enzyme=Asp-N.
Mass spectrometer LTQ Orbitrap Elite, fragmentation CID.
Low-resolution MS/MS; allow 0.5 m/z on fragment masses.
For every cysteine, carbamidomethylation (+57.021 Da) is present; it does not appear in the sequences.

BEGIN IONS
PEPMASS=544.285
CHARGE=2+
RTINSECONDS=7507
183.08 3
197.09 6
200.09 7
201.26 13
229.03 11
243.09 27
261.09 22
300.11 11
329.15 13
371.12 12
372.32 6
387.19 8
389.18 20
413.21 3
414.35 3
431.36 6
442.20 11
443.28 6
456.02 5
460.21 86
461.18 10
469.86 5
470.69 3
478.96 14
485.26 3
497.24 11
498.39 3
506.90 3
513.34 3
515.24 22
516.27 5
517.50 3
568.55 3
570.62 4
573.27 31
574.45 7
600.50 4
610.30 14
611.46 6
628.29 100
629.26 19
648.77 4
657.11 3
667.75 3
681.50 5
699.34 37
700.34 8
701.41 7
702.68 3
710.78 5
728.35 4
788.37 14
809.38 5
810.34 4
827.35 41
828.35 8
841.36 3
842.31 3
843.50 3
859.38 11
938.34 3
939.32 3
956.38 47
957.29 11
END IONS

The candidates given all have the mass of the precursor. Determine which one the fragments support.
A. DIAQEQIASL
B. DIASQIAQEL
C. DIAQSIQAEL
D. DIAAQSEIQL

Candidate B, DIASQIAQEL.

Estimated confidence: 99%
Identified fragments: [(229.03, "b2"), (243.09, "y2-18"), (261.09, "y2"), (300.11, "b3"), (371.12, "y3-18"), (387.19, "b4"), (389.18, "y3"), (442.20, "y4-18"), (460.21, "y4"), (461.18, "y4+i"), (497.24, "b5-18"), (498.39, "b5-18+i"), (515.24, "b5"), (516.27, "b5+i"), (573.27, "y5"), (574.45, "y5+i"), (610.30, "b6-18"), (611.46, "b6-18+i"), (628.29, "b6"), (629.26, "b6+i"), (699.34, "b7"), (700.34, "b7+i"), (788.37, "y7"), (809.38, "b8-18"), (827.35, "b8"), (828.35, "b8+i"), (841.36, "y8-18"), (842.31, "y8-17"), (859.38, "y8"), (938.34, "b9-18"), (956.38, "b9"), (957.29, "b9+i")]